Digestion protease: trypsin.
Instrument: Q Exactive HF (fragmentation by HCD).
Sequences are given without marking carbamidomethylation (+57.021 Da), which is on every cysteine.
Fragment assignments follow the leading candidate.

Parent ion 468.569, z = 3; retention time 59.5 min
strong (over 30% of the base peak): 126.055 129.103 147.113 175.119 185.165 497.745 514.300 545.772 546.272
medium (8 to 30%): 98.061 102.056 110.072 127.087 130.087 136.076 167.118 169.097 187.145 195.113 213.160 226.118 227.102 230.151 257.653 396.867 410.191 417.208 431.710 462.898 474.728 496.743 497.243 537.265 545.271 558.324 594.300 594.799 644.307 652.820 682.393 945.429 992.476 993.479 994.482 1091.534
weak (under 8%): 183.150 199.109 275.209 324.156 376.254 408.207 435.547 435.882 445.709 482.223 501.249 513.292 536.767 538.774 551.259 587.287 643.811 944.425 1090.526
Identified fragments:
| m/z | ion |
|---|---|
| 175.119 | y1 +R |
| 514.300 | y4 +PIE |
| 257.653 | y4²⁺ |
| 682.393 | y6 +PA |
| 474.728 | y8²⁺ +D[Cation:Ca]L |
| 538.774 | y9²⁺ +K |
| 652.820 | y11²⁺ +NN |
| 435.547 | y11³⁺ |
| 410.191 | b7²⁺ |
| 445.709 | b8²⁺ +A |
| 587.287 | y10-NH3²⁺ |
| 643.811 | y11-H2O²⁺ |
| 644.307 | y11-NH3²⁺ |
| 462.898 | precursor-NH3³⁺ |
| 102.056 | immonium E |
| 435.882 | y11³⁺ 13C |
Plausible peptides:
- VNNKDLPAPIER, carrying a calcium ion in place of two protons (+37.947 Da) at an undetermined site (prob. 0.90)
Observed mass: 1402.685 Da